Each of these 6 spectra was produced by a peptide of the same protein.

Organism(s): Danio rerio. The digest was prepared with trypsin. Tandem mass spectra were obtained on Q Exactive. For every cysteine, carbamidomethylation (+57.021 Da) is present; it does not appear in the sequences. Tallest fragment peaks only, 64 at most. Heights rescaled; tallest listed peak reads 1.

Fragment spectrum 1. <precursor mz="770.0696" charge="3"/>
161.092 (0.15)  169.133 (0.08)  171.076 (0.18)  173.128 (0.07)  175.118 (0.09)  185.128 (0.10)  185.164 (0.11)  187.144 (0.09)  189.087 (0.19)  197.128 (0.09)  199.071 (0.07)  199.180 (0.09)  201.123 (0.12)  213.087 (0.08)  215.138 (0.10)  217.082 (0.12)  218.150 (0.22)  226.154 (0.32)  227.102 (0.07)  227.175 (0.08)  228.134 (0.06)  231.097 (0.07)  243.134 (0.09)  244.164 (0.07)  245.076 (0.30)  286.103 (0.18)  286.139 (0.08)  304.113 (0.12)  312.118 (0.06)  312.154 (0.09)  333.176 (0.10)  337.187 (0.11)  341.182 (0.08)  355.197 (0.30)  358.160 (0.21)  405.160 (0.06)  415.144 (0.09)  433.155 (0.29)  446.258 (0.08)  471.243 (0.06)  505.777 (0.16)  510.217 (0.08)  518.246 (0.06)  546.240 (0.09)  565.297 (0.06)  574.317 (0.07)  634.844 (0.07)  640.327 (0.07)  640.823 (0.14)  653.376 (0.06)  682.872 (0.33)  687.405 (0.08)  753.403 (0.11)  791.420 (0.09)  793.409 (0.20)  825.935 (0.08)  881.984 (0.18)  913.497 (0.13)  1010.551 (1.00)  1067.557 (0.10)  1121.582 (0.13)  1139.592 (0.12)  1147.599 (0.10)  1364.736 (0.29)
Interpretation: STDEILAVDPKEPPEIQLDAK (0.99)
Identified fragments: a2+ at 161.092, b2-H2O+ at 171.076, internal-LA at 185.128, b2+ at 189.087, internal-TD-H2O at 199.071, internal-IL-CO at 199.180, y2-NH3+ at 201.123, internal-DP at 213.087, internal-EI-CO at 215.138, internal-TD at 217.082, y2+ at 218.150, internal-PK at 226.154, internal-EP at 227.102, internal-IL at 227.175, internal-EI at 243.134, internal-DE at 245.076, b3-H2O+ at 286.103, internal-AVD at 286.139, b3+ at 304.113, internal-VDP at 312.154, y3+ at 333.176, internal-PKE-H2O at 337.187, internal-DPK at 341.182, internal-PKE at 355.197, internal-DEI at 358.160, a4+ at 405.160, b4-H2O+ at 415.144, b4+ at 433.155, y4+ at 446.258, internal-DEIL at 471.243, y9++ at 505.777, a5+ at 518.246, b5+ at 546.240, internal-PPEIQ at 565.297, y5+ at 574.317, b12-H2O++ at 640.823, y12++ at 682.872, y6+ at 687.405, y16++ at 881.984, y8+ at 913.497, y9+ at 1010.551, y10-H2O+ at 1121.582, y10+ at 1139.592, y12+ at 1364.736

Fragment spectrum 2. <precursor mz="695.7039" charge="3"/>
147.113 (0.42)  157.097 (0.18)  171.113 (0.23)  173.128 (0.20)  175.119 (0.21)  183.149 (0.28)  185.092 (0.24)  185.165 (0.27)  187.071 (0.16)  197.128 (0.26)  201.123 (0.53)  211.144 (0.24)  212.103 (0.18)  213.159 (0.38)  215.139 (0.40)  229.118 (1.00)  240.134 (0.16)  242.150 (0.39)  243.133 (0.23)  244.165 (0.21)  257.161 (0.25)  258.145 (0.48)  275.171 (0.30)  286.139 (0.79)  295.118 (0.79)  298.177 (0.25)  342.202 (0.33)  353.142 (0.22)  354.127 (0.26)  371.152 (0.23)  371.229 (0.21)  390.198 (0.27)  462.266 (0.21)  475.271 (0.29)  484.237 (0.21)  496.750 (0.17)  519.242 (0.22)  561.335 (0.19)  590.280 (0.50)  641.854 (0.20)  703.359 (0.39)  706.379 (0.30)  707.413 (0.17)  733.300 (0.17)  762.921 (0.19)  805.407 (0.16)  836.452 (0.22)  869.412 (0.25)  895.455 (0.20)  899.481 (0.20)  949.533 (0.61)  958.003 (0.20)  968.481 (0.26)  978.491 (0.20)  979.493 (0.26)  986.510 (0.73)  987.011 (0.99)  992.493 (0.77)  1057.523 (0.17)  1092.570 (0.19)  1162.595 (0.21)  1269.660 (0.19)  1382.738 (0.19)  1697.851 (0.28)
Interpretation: IGGGEFIELRNPVIAEDQK (0.99)
Identified fragments: y1+ at 147.113, b2+ at 171.113, y2-H2O+ at 257.161, y2-NH3+ at 258.145, y2+ at 275.171, y3+ at 390.198, y4+ at 519.242, y5+ at 590.280, y11++ at 641.854, y6+ at 703.359, y12++ at 706.379, y13++ at 762.921, y14++ at 836.452, y8+ at 899.481, y17++ at 958.003, y18++ at 986.510, y18++ iso1 at 987.011, b13+ at 1382.738

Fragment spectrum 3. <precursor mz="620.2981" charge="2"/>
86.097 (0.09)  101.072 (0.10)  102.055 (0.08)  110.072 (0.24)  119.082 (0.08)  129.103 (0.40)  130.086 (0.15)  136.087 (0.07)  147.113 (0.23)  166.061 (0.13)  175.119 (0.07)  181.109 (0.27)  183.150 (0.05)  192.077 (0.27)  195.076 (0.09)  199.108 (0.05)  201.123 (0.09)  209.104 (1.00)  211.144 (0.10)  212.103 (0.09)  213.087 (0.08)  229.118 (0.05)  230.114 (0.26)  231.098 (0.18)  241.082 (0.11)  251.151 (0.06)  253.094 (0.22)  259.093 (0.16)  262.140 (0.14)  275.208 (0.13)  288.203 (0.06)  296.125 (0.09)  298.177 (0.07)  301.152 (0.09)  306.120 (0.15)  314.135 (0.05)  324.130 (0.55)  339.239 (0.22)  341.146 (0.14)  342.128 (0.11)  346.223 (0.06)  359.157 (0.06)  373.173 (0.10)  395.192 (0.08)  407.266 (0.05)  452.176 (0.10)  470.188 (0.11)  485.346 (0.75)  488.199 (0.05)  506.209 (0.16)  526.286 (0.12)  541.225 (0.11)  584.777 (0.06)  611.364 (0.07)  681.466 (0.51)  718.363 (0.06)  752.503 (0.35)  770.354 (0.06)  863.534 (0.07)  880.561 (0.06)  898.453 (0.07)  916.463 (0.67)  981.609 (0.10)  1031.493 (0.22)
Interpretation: AHDPTVLDEDK (0.99)
Identified fragments: immonium L/I at 86.097, immonium E at 102.055, immonium H at 110.072, y1-H2O+ at 129.103, y1-NH3+ at 130.086, y1+ at 147.113, a2+ at 181.109, b2+ at 209.104, y2+ at 262.140, internal-DPT-H2O at 296.125, internal-PTV at 298.177, b3-H2O+ at 306.120, internal-DPT at 314.135, b3+ at 324.130, y3-H2O+ at 373.173, y4-H2O+ at 488.199, y4+ at 506.209, internal-PTVLD at 526.286, y10++ at 584.777, y6+ at 718.363, y8-H2O+ at 898.453, y8+ at 916.463, y9+ at 1031.493
Probably co-isolated: EETQAPVPLKK (2+), giving b2+ at 259.093, y2+ at 275.208, y4+ at 485.346, y6+ at 681.466, y7+ at 752.503, y8+ at 880.561, y9+ at 981.609

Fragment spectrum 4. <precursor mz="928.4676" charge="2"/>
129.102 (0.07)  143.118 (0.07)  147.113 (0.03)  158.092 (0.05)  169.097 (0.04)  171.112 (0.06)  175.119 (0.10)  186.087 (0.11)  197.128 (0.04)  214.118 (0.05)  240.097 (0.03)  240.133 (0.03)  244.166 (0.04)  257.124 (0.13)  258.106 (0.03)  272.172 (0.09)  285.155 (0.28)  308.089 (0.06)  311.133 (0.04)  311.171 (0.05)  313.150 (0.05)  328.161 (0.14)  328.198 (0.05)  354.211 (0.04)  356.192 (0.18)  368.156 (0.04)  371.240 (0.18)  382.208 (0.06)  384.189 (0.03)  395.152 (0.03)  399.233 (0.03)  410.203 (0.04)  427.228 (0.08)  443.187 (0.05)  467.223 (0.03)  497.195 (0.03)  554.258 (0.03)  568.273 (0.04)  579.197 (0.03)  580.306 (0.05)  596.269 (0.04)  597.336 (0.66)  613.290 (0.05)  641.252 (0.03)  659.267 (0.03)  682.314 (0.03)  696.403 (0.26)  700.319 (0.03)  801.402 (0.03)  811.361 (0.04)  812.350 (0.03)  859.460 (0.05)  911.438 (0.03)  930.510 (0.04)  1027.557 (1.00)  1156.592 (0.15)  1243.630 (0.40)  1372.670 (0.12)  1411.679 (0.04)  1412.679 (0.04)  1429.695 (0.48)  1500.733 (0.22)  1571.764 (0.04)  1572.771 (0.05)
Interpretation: AVNAAGESEPAYVPEPVR (0.99)
Identified fragments: a2+ at 143.118, y1-NH3+ at 158.092, internal-PA at 169.097, b2+ at 171.112, y1+ at 175.119, internal-NA at 186.087, internal-VP at 197.128, internal-VN at 214.118, internal-AGE-H2O at 240.097, internal-NAA at 257.124, internal-AGE at 258.106, b3+ at 285.155, a4+ at 328.198, y3-NH3+ at 354.211, b4+ at 356.192, y3+ at 371.240, a5+ at 399.233, b5-NH3+ at 410.203, b5+ at 427.228, b6-NH3+ at 467.223, y5-NH3+ at 580.306, b7-NH3+ at 596.269, y5+ at 597.336, b7+ at 613.290, b8-H2O+ at 682.314, y6+ at 696.403, b8+ at 700.319, b9-H2O+ at 811.361, y7+ at 859.460, y8+ at 930.510, y9+ at 1027.557, y10+ at 1156.592, y11+ at 1243.630, y12+ at 1372.670, y13-H2O+ at 1411.679, y13-NH3+ at 1412.679, y13+ at 1429.695, y14+ at 1500.733, y15+ at 1571.764, y15+ iso1 at 1572.771

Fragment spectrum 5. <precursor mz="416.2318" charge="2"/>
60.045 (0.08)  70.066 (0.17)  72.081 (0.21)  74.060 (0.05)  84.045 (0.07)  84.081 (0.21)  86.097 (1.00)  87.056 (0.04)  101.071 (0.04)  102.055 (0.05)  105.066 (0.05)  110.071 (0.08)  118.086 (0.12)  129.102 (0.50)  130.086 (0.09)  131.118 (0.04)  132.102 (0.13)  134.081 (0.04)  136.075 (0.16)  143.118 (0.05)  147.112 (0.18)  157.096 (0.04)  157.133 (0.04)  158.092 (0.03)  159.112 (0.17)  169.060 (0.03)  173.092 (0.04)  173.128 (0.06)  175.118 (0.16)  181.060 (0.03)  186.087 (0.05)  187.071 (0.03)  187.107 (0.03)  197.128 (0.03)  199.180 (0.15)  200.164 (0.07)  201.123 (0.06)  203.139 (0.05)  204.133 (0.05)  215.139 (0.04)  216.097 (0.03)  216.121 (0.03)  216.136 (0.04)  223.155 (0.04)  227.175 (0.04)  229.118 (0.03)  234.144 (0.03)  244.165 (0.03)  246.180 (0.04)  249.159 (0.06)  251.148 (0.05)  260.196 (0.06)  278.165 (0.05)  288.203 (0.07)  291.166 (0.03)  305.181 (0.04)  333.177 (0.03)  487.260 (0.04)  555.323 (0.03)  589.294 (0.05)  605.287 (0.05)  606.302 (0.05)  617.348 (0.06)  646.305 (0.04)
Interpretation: ANLTVEGK (0.90)
Identified fragments: immonium V at 72.081, immonium T at 74.060, immonium E-H2O at 84.045, immonium K-NH3 at 84.081, immonium L/I at 86.097, immonium N at 87.056, immonium E at 102.055, y1-H2O+ at 129.102, y1-NH3+ at 130.086, y1+ at 147.112, a2+ at 158.092, b2-NH3+ at 169.060, b2+ at 186.087, y2-NH3+ at 187.107, y2+ at 204.133, y3+ at 333.177

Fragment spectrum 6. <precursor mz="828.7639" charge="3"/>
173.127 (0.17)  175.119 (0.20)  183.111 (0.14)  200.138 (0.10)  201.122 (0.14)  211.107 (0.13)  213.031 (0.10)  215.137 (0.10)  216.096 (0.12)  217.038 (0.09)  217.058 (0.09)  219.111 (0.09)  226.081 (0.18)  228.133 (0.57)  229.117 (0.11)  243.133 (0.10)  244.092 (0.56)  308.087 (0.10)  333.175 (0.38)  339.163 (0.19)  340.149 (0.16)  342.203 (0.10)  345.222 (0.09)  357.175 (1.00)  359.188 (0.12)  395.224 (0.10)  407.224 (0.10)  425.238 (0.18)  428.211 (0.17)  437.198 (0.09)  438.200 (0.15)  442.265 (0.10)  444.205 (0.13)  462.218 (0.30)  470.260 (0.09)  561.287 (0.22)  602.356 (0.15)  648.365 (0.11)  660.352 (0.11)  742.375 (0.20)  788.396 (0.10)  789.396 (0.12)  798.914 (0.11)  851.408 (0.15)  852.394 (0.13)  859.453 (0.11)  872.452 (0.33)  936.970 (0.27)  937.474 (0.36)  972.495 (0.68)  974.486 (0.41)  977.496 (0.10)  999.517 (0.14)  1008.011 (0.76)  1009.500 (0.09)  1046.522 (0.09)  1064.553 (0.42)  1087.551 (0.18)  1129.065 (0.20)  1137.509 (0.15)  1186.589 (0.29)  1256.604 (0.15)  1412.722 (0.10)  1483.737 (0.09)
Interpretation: INELAAEFIARPQNQEVVEGEK (0.99)
Identified fragments: a2+ at 200.138, internal-EV-CO at 201.122, b2-NH3+ at 211.107, internal-EL-CO at 215.137, internal-NE-CO at 216.096, internal-NE-H2O at 226.081, b2+ at 228.133, internal-EV at 229.117, internal-EL at 243.133, internal-NE at 244.092, y3+ at 333.175, b3-H2O+ at 339.163, b3-NH3+ at 340.149, b3+ at 357.175, internal-NELA at 428.211, a4+ at 442.265, y4-H2O+ at 444.205, y4+ at 462.218, b4+ at 470.260, y5+ at 561.287, y6+ at 660.352, y13++ at 742.375, y7+ at 789.396, y14++ at 798.914, y15++ at 872.452, y16++ at 936.970, y16++ iso1 at 937.474, y17++ at 972.495, y18++ at 1008.011, y19++ at 1064.553, y20++ at 1129.065, y11+ at 1256.604, y12+ at 1412.722, y13+ at 1483.737

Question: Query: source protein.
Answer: Titin isoform X1 (ttn.2, A0AC58GHF7).